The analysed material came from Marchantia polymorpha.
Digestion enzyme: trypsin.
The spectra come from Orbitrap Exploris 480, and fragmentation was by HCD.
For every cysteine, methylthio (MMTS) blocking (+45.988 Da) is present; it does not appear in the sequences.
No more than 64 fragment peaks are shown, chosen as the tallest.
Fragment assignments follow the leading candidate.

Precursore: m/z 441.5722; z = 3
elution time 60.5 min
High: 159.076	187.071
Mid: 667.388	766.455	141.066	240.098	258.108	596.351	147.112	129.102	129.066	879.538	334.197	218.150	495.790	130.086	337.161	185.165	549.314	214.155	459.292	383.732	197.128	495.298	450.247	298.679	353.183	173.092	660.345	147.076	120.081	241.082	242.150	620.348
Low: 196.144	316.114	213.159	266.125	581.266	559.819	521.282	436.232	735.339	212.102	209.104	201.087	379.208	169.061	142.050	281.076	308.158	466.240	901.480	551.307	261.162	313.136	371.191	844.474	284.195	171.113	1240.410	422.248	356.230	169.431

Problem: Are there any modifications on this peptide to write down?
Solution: No, none to report.

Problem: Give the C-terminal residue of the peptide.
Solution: Lysine, i.e. K.

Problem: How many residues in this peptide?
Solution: A total of 12 residues.

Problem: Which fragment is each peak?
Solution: y1 +K 147.112, y2 +A 218.150, y4 +QL 459.292, y5 +H 596.351, y5++ 298.679, y6 +A 667.388, y6++ 334.197, y7 +V 766.455, y7++ 383.732, y8 +I 879.538, b2 +DA 187.071, b3 +E 316.114, y1-H2O 129.102, y1-NH3 130.086, y9-NH3++ 495.790, y10-H2O++ 559.819, b2-H2O 169.061, a2 159.076, VA internal 171.113, AE-CO internal 173.092, IV-CO internal 185.165, AE internal 201.087, AH internal 209.104, IV internal 213.159, QI-CO internal 214.155, EQ-H2O internal 240.098, QI internal 242.150, EQ internal 258.108, HQ internal 266.125, IVA internal 284.195, AHQ internal 337.161, EQI-H2O internal 353.183, EQI internal 371.191, HQL internal 379.208, VAHQ internal 436.232, AHQL internal 450.247

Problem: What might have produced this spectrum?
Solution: {"DAEQIVAHQLAK": 0.99}

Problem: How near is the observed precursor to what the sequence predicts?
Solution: m/z (calc) = 441.5736; error = -3.2 ppm.

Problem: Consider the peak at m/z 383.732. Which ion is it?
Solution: Peak m/z 383.732 -> y7++: the last 7 residues (VAHQLAK), charge 2+.

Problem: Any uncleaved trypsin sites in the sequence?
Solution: None.

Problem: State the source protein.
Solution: Phosphoinositide phospholipase C (AXG93_1293s1010, A0A176WG03), residues 69 to 80 (other genes whose proteins hold it: 1).